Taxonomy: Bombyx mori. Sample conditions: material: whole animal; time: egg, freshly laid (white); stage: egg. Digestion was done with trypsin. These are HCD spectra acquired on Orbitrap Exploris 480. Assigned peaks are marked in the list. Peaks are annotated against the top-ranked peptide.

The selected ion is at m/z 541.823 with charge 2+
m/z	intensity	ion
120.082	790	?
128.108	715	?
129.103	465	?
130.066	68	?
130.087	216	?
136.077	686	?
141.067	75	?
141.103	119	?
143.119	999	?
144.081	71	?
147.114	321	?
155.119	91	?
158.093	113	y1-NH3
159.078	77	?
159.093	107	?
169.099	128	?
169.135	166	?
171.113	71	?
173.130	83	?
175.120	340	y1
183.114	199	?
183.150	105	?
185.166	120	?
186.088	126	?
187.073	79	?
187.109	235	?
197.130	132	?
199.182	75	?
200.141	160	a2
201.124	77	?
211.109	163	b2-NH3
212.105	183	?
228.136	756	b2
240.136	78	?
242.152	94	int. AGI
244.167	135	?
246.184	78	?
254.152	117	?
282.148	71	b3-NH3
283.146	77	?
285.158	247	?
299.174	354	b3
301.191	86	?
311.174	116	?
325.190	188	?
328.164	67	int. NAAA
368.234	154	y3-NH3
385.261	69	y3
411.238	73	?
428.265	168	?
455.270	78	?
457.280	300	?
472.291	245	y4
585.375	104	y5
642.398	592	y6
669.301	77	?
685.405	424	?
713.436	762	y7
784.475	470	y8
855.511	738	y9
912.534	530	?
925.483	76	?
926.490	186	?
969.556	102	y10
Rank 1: LNAAAGISPLR, 99%
Chemical formula: C47H83N15O14
Monoisotopic mass: 1081.6244 Da
Bonds covered: 9 of 10
From protein: beta-N-acetylhexosaminidase (A0A8R2AIL7)
Location: 451-461
Organism: Bombyx mori
Measured neutral mass: 1081.631 Da
Stretches of unproven order: P9-L10